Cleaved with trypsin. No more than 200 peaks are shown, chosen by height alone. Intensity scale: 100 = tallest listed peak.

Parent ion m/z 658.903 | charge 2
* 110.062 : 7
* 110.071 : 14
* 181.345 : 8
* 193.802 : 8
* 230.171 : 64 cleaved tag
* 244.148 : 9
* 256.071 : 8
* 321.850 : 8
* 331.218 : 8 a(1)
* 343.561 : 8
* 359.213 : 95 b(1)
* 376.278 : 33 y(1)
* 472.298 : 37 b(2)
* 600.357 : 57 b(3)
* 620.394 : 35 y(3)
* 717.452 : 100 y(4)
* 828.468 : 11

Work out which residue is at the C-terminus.
K, lysine.

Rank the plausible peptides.
[TMT6plex]-EIQPPFK[TMT6plex] (0.98)

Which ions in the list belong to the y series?
y1, y3 and y4.

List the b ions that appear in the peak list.
b1, b2 and b3.

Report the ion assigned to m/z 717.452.
m/z 717.452 represents y(4), namely the last 4 residues (PPFK), charge 1+.